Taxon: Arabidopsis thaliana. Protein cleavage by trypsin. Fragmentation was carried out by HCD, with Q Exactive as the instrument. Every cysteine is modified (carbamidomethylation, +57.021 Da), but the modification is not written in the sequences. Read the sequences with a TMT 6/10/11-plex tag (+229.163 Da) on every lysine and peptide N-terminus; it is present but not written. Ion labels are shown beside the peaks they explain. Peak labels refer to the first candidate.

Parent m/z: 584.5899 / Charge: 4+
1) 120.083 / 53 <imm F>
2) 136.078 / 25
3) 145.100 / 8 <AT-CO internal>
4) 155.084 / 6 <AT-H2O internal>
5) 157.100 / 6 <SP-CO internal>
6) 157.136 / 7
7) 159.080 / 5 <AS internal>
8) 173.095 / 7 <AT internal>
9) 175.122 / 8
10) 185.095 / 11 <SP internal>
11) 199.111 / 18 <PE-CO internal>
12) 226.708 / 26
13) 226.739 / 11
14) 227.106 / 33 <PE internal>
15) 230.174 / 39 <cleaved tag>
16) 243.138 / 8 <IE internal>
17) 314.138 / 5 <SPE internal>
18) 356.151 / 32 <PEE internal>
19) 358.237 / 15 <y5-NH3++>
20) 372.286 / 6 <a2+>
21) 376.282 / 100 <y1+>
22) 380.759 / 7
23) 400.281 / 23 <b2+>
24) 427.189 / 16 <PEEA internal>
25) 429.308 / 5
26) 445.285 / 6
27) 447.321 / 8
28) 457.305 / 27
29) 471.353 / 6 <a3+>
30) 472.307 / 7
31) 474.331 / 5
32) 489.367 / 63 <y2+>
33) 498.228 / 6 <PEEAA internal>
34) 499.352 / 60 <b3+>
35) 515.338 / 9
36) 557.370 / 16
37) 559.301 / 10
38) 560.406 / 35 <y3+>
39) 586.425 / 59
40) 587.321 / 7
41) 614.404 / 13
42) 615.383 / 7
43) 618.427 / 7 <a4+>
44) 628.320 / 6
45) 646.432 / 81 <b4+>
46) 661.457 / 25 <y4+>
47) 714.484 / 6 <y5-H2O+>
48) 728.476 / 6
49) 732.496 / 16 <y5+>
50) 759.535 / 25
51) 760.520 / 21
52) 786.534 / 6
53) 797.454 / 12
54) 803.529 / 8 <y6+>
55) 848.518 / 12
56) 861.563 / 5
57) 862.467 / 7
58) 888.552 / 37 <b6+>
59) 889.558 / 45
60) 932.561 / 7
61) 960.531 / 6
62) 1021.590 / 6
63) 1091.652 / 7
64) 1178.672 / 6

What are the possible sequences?
GLVFIEMASPEEAATALK 99%

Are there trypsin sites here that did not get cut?
There are none.

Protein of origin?
(thale cress) hypothetical protein (AN1_LOCUS17500, A0A654FMW9), residues 135 to 152; number of other genes with the same peptide: 4.